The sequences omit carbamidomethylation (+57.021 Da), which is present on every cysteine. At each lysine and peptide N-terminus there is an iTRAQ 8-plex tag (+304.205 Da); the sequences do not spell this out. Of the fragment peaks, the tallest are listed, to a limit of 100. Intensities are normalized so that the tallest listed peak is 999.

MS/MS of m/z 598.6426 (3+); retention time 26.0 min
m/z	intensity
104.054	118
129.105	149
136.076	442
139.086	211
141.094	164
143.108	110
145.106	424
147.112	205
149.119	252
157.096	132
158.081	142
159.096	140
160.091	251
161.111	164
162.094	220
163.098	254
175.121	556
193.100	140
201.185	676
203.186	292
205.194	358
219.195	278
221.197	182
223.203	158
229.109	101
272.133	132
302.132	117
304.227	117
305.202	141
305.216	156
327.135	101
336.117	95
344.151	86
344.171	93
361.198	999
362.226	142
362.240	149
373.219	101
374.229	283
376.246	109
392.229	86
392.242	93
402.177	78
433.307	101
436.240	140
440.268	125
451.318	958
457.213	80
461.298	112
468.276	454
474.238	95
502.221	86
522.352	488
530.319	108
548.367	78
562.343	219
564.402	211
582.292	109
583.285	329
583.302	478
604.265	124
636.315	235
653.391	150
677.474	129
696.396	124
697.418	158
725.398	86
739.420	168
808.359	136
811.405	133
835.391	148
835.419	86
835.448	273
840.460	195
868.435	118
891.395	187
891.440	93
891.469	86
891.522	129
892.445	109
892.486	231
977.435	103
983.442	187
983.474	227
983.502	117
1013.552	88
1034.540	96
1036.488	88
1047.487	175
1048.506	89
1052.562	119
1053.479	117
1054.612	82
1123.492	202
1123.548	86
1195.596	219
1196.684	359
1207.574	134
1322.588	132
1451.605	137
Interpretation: YDLDGDASMAK [0.99]
Mods: only the fixed ones
Chemical formula: C63[13C]14H124N18[15N]2O26S
Backbone bonds with an ion: 9 of 10
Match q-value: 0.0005
Taxon: Felis catus
Neutral mass: 1792.906 Da
Marked peaks: {"imm M": 104.054, "imm Y": 136.076, "y1-H2O": 433.307, "y1": 451.318, "b1": 468.276, "y2": 522.352, "b2": 583.302, "y3": 653.391, "b3": 696.396, "b4": 811.405, "b5": 868.435, "b6": 983.474, "y7": 983.502, "b7-H2O": 1036.488}

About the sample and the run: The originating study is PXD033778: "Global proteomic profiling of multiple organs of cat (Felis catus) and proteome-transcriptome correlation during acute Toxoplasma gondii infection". The sample under study is from Felis catus. Sample conditions: time: 7 days post-infection. Protease: trypsin. What were the spectra measured on? TripleTOF 5600.